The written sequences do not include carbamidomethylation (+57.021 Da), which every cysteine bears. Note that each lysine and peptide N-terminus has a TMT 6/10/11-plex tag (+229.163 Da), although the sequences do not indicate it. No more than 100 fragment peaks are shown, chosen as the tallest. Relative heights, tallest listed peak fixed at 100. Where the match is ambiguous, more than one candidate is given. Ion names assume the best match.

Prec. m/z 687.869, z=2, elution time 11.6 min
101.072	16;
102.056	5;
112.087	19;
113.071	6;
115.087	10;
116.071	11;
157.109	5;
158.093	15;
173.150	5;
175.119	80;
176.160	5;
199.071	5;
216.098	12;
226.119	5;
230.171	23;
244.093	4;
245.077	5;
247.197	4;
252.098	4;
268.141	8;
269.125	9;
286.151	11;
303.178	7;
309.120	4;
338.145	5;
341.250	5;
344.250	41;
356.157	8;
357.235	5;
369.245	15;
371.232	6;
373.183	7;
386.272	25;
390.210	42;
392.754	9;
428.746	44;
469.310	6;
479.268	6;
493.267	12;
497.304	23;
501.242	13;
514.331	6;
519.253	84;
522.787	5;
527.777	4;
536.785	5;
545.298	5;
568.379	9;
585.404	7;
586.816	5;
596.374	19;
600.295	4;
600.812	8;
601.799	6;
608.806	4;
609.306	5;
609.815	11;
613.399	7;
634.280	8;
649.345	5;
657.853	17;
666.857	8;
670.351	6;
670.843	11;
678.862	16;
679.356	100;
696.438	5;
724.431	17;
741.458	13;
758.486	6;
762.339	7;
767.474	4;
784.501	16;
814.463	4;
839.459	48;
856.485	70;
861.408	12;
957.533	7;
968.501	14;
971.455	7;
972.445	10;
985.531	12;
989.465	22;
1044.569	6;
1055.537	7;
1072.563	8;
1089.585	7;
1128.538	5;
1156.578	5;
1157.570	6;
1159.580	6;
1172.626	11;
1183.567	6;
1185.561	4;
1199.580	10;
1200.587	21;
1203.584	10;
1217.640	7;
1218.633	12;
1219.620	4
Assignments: 175.119 is y1 | 303.178 is y2 | 390.210 is y3 | 519.253 is y4 | 634.280 is y5 | 762.339 is y6 | 861.408 is y7 | 989.465 is y8 | 386.272 is b1 | 514.331 is b2 | 613.399 is b3 | 741.458 is b4 | 371.232 is b4(2+) | 856.485 is b5 | 428.746 is b5(2+) | 985.531 is b6 | 493.267 is b6(2+) | 1072.563 is b7 | 536.785 is b7(2+) | 600.812 is b8(2+) | 157.109 is y1-18 | 158.093 is y1-17 | 286.151 is y2-17 | 373.183 is y3-17 | 501.242 is y4-18 | 971.455 is y8-18 | 972.445 is y8-17 | 497.304 is b2-17 | 596.374 is b3-17 | 724.431 is b4-17 | 839.459 is b5-17 | 968.501 is b6-17 | 1055.537 is b7-17 | 527.777 is b7-18(2+) | 585.404 is a3 | 957.533 is a6 | 1044.569 is a7 | 678.862 is prec-18(2+) | 679.356 is prec-17(2+) | 216.098 is SQ internal | 244.093 is QD internal | 245.077 is DE internal | 101.072 is immonium Q | 102.056 is immonium E | 112.087 is immonium R-17 | 230.171 is cleaved tag
ID: RQVQDESQR
Confidence in the match: confident
Calculated monoisotopic mass: 1373.7214 Da | Bond coverage: 8 of 8 | Order not shown by the fragments: none

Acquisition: Source organism: Mus musculus. Enzyme: trypsin. Which instrument? Q Exactive HF.